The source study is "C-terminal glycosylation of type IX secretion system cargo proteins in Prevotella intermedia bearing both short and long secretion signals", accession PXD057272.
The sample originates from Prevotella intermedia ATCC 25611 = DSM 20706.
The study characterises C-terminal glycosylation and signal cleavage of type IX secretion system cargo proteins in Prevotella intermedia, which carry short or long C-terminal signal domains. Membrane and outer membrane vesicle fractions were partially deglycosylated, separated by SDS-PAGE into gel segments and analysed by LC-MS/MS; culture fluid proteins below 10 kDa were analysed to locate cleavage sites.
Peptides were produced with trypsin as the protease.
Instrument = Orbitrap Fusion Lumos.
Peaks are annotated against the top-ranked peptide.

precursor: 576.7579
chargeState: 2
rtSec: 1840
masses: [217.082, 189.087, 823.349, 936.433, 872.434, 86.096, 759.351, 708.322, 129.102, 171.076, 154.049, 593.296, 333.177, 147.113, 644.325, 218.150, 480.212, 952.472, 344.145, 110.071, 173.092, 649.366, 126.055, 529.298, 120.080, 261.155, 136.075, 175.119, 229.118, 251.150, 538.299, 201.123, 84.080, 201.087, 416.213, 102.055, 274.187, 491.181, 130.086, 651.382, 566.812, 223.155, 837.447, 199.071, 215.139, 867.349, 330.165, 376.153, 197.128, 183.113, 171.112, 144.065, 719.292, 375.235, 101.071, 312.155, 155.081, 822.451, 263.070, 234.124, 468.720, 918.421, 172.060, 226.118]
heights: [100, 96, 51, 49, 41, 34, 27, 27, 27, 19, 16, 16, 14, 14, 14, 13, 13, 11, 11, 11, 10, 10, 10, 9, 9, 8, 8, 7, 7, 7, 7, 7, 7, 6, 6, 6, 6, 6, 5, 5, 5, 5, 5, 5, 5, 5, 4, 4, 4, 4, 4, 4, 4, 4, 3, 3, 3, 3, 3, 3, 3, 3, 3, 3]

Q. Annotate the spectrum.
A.
  84.080 K-NH3 immonium
  86.096 L/I immonium
  102.055 E immonium
  129.102 y_1-H2O
  130.086 y_1-NH3
  147.113 y_1
  189.087 a_2
  199.071 b_2-H2O
  201.123 y_2-NH3
  217.082 b_2
  218.150 y_2
  229.118 int LD
  263.070 int M(+15.99)D
  312.155 b_3-H2O
  330.165 b_3
  333.177 y_3
  344.145 int LDD
  376.153 int DLM(+15.99)
  416.213 y_4-CH4SO
  468.720 y_8^2+
  480.212 y_4
  491.181 int DDLM(+15.99)
  529.298 y_5-CH4SO
  593.296 y_5
  644.325 y_6-CH4SO
  708.322 y_6
  759.351 y_7-CH4SO
  823.349 y_7
  872.434 y_8-CH4SO
  918.421 y_8-H2O
  936.433 y_8

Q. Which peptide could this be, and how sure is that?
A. SELDDLM(+15.99)DAK
Probability correct: 0.99
Close rivals: n/a
Likely co-fragmented peptide: AEDGELYISR, 2+, precursor 576.78. Ions: y_1 175.119, b_2 201.087, y_3 375.235, y_4 538.299, y_5 651.382, y_7 837.447, y_8 952.472